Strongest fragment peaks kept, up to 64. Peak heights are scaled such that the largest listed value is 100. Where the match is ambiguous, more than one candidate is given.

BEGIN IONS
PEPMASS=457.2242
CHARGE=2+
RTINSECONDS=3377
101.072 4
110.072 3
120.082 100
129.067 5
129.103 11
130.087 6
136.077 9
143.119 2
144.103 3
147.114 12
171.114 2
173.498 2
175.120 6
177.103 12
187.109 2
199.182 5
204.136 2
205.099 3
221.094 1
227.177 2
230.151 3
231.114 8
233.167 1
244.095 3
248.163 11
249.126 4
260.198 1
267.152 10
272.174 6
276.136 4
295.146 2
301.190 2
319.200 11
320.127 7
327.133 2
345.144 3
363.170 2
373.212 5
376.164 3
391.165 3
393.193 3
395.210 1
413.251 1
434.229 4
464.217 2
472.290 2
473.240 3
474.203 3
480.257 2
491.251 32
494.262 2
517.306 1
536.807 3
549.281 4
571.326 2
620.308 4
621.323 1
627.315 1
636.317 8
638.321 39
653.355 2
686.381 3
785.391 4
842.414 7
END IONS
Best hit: AGFFGDATK (prob. 0.99)
Matched intensity: 74%; Bonds covered: 8 of 8; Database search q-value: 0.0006; Neutral mass: 912.434 Da; Order not fixed by the main ion series: none
Labelled peaks: 147.114 y1, 248.163 y2, 319.200 y3, 434.229 y4, 491.251 y5, 638.321 y6, 785.391 y7, 393.193 y7²⁺, 842.414 y8, 129.067 b2, 276.136 b3, 129.103 y1-H2O, 130.087 y1-NH3, 230.151 y2-H2O, 301.190 y3-H2O, 473.240 y5-H2O, 620.308 y6-H2O, 101.072 a2, 177.103 int(GF-CO), 205.099 int(GF), 244.095 int(GDA), 267.152 int(FF-CO), 295.146 int(FF), 320.127 int(FGD), 345.144 int(GDAT), 391.165 int(FGDA), 120.082 imm. F

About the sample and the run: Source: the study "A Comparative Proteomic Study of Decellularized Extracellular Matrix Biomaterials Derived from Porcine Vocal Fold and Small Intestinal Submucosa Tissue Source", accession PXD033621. Sample from Sus scrofa. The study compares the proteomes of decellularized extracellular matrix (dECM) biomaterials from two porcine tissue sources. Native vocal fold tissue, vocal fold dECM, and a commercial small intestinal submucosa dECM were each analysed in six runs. Recorded for this sample: material: small intestinal submucosa; treatment: decellularized (commercial). Peptides were produced with trypsin as the protease. Tandem mass spectra were obtained on Orbitrap Fusion.